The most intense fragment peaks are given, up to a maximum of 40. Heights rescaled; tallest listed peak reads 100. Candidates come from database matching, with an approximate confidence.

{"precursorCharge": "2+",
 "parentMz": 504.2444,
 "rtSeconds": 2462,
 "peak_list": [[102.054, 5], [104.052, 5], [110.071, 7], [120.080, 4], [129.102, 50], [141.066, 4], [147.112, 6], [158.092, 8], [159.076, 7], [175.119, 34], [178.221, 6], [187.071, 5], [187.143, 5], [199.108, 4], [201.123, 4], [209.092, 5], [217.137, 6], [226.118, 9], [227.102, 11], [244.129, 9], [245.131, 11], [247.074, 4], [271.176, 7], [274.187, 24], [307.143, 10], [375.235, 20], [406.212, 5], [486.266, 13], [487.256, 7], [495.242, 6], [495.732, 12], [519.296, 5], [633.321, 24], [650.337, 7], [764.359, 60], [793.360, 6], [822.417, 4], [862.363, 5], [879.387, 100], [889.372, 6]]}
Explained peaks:
  175.12 y1 +R
  375.24 y3 +SI
  633.32 y5 +EE
  764.36 y6 +M
  879.39 y7 +D
  244.13 b2 +KD
  158.09 y1-NH3
  271.18 y2-NH3
  486.27 y4-H2O
  862.36 y7-NH3
  226.12 b2-H2O
  227.10 b2-NH3
  495.24 precursor-H2O(2+)
  495.73 precursor-NH3(2+)
  201.12 int SI
  247.07 int DM
  102.05 E immonium
  104.05 M immonium
Likeliest peptide: KDMEESIR
Estimated confidence: very strong
Formula: C40H70N12O16S
Precursor mass error: -1.1 ppm
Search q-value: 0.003
Protein's organism: Homo sapiens
Observed mass: 1006.474 Da

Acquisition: The analysed material came from Homo sapiens. Sample conditions: material: retinal pigment epithelium, organelle-enriched fraction; clinical group: early AMD (Minnesota Grading System stage 2). Proteins were digested with trypsin. Mass spectrometer: Orbitrap Fusion Lumos.